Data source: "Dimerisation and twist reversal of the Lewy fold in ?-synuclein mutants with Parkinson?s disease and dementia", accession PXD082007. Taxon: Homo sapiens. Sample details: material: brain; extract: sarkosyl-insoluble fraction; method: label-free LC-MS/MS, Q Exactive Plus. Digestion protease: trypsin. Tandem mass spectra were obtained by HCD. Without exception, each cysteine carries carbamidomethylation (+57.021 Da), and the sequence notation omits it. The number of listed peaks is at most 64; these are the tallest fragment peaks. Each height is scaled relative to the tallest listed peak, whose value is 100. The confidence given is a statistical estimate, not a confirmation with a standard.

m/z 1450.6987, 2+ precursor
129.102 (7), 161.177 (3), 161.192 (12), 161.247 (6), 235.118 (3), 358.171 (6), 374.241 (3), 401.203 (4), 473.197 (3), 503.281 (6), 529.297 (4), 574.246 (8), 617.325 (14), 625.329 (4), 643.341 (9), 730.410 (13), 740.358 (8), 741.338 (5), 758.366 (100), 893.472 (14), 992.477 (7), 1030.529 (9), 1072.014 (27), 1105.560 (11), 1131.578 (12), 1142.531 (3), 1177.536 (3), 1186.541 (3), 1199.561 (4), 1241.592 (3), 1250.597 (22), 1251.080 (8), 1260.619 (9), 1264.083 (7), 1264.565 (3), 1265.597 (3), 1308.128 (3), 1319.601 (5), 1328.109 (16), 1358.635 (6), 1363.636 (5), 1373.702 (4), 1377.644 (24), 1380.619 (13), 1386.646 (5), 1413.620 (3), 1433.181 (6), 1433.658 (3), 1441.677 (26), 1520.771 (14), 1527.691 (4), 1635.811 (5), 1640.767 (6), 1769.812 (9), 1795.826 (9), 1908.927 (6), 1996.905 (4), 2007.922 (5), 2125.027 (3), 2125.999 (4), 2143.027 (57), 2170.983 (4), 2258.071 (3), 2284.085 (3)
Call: LATDKNDPHLCDFIETHYLNEQVK, 99%
Modified residues: only the fixed ones
Theoretical neutral mass: 2899.3811 Da
Intensity explained: 84%
Bonds covered: 20 of 23
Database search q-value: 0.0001
Protein's organism: Homo sapiens
Neutral mass: 2899.383 Da
Interpreted peaks:
129.102 → y1-H2O
235.118 → internal-PH
358.171 → internal-DKN
374.241 → y3
401.203 → b4
473.197 → internal-DKND
503.281 → y4
529.297 → b5
617.325 → y5
625.329 → b6-H2O
643.341 → b6
730.410 → y6
740.358 → b7-H2O
741.338 → b7-NH3
758.366 → b7
893.472 → y7
992.477 → b9
1030.529 → y8
1072.014 → y17(2+)
1105.560 → b10
1131.578 → y9
1142.531 → b19(2+)
1177.536 → y19-H2O(2+)
1186.541 → y19(2+)
1199.561 → b20(2+)
1241.592 → y20-H2O(2+)
1250.597 → y20(2+)
1260.619 → y10
1264.083 → b21(2+)
1265.597 → b11
1319.601 → b22-NH3(2+)
1328.109 → b22(2+)
1358.635 → y22(2+)
1373.702 → y11
1377.644 → b23(2+)
1380.619 → b12
1520.771 → y12
1527.691 → b13
1635.811 → y13
1640.767 → b14
1769.812 → b15
1795.826 → y14
1908.927 → y15
2007.922 → b17
2125.027 → y17-H2O
2125.999 → y17-NH3
2143.027 → y17
2170.983 → b18
2258.071 → y18
2284.085 → b19